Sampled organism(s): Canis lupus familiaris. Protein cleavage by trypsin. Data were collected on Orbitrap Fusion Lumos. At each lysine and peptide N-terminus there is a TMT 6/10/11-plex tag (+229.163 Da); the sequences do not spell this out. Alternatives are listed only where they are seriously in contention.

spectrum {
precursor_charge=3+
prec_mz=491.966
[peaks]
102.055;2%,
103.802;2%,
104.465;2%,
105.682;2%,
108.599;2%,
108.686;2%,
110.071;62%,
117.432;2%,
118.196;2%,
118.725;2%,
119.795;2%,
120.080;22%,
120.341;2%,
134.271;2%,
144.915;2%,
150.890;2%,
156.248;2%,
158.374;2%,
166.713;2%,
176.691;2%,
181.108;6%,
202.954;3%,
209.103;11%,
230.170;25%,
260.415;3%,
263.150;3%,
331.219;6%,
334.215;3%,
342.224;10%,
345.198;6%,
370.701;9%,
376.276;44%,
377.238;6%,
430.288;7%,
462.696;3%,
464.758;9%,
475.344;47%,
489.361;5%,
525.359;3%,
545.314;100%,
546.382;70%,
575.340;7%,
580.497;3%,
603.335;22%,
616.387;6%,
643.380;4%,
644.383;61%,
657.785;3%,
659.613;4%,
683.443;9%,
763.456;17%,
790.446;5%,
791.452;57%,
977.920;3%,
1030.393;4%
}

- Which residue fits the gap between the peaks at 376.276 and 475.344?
  The observed gap, 99.068, agrees with the residue mass of valine (V), 99.068.

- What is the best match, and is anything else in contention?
  TVDVFHAVK
Assignment confidence: very high, 99%
Close rivals: none in contention

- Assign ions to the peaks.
  110.071: H immonium | 120.080: F immonium | 181.108: int HA-CO | 209.103: int HA | 230.170: cleaved tag | 331.219: b1+ | 342.224: y4++ | 376.276: y1+ | 430.288: b2+ | 464.758: b6++ | 475.344: y2+ | 545.314: b3+ | 546.382: y3+ | 616.387: a4+ | 644.383: b4+ | 683.443: y4+ | 763.456: a5+ | 791.452: b5+

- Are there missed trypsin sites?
  No, none.

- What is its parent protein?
  protein-tyrosine-phosphatase (A0A8C0RY21), residues 1414 to 1422; number of other genes with the same peptide: 7.

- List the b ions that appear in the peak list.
  b1, b2, b3, b4, b5 and b6.

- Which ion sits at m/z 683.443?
  The ion y4+ accounts for m/z 683.443: the last 4 residues (HAVK), charge 1+.